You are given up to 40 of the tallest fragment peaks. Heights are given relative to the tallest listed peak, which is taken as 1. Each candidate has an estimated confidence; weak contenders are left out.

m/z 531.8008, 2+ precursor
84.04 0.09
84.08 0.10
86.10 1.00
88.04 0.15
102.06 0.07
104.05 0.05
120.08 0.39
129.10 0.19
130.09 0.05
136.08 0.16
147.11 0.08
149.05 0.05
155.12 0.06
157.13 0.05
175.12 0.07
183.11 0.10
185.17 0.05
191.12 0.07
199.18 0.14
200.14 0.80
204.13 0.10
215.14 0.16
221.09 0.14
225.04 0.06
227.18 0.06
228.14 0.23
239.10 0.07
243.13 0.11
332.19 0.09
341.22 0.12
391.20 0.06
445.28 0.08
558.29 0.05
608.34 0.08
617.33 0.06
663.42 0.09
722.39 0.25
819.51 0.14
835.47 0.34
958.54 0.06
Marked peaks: 147.11 = y1; 204.13 = y2; 332.19 = y3; 445.28 = y4; 608.34 = y5; 722.39 = y6; 835.47 = y7; 228.14 = b2; 341.22 = b3; 129.10 = y1-H2O; 130.09 = y1-NH3; 200.14 = a2; 199.18 = internal LL-CO; 227.18 = internal LL; 391.20 = internal LNY; 84.04 = Q-NH3 immonium; 84.08 = K-NH3 immonium; 86.10 = L/I immonium; 136.08 = Y immonium
Proposed peptide: NLLNYLQGK - 0.99
Theoretical neutral mass: 1061.5869 Da | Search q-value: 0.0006 | Precursor neutral mass: 1061.587 Da | Residues the ladder does not order: N1-L2

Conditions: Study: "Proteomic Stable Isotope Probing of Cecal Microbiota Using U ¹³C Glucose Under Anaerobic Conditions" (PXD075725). Sample conditions: organism: mouse cecal microbiota; treatment: 100% U-13C glucose labelling; medium: deoxygenated M9 medium with 0.3 g/L sodium thioglycolate; setting: anaerobic incubation. Digestion protease: trypsin. Mass spectrometer Orbitrap Fusion Lumos, fragmentation HCD.